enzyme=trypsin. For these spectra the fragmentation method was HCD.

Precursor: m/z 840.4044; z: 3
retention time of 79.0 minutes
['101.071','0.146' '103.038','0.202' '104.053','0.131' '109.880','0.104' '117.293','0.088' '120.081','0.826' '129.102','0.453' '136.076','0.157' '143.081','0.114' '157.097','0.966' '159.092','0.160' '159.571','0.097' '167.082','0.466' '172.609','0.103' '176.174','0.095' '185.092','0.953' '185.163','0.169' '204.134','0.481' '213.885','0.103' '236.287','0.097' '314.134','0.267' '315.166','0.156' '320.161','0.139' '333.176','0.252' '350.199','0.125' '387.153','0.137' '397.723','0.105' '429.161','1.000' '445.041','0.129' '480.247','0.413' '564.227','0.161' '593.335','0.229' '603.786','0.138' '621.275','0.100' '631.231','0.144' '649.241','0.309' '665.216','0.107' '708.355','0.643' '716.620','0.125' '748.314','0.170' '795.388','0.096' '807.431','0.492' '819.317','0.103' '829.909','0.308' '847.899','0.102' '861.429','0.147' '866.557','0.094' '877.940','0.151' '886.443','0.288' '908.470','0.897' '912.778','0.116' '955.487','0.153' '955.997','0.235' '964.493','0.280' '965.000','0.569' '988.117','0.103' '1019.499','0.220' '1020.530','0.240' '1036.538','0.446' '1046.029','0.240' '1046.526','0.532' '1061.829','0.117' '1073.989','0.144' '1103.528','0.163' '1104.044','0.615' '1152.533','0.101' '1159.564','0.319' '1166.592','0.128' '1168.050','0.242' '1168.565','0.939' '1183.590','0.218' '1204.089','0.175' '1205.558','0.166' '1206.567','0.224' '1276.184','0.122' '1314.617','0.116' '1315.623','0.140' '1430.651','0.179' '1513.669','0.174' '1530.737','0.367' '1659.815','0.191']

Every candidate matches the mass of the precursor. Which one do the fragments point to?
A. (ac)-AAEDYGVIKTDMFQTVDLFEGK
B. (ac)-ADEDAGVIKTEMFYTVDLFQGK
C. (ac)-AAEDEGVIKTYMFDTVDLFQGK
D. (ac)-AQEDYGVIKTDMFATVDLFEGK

Best fit: A
b and y ions matched to peaks: 23 for A, 1 for B, 8 for C and 9 for D.

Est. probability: 99%
Peak assignments: Imm-Q at 101.071, Imm-M at 104.053, Imm-F at 120.081, y1-H2O at 129.102, Imm-Y at 136.076, a2 at 157.097, b2-H2O at 167.082, b2 at 185.092, y2 at 204.134, b3 at 314.134, y3-H2O at 315.166, int YGV at 320.161, y3 at 333.176, b4 at 429.161, y4 at 480.247, y5 at 593.335, b6-H2O at 631.231, b6 at 649.241, y6 at 708.355, b7 at 748.314, y7 at 807.431, y14^2 at 829.909, b15-H2O^2 at 847.899, y15-NH3^2 at 877.940, y15^2 at 886.443, y8 at 908.470, y17-H2O^2 at 955.487, y17-NH3^2 at 955.997, y17^2 at 964.493, y17^2 iso1 at 965.000, y9-NH3 at 1019.499, y9 at 1036.538, y18^2 at 1046.029, y18^2 iso1 at 1046.526, y19^2 at 1103.528, y20-NH3^2 at 1159.564, y10-NH3 at 1166.592, y20^2 at 1168.050, y10 at 1183.590, b11 at 1205.558, b11 iso1 at 1206.567, y11 at 1314.617, y11 iso1 at 1315.623, y13-NH3 at 1513.669, y13 at 1530.737